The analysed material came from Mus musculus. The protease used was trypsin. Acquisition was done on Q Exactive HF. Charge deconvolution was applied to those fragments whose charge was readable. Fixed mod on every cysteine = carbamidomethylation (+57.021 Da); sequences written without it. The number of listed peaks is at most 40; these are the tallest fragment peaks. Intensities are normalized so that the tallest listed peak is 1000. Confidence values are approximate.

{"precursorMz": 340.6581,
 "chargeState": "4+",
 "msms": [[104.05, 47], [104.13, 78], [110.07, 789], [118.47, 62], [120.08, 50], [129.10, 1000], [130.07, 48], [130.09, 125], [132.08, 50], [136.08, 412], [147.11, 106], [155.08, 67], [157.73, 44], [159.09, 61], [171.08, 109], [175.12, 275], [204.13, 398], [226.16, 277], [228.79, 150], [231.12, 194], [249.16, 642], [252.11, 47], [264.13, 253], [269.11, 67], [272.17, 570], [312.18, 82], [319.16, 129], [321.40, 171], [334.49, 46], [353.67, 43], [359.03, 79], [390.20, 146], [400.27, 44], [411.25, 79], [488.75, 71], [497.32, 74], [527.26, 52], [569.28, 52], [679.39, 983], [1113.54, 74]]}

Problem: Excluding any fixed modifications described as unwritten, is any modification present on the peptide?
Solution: No.

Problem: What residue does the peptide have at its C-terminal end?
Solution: Residue: lysine (K).

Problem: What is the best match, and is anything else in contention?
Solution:
- DMHSAYKHADGK - 0.99

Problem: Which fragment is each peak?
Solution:
| m/z | ion |
|---|---|
| 147.11 | y1 |
| 204.13 | y2 |
| 319.16 | y3 |
| 390.20 | y4 |
| 527.26 | y5 |
| 264.13 | y5 2+ |
| 488.75 | y9 2+ |
| 1113.54 | y10 |
| 129.10 | y1-H2O |
| 130.09 | y1-NH3 |
| 104.05 | M immonium |
| 110.07 | H immonium |
| 136.08 | Y immonium |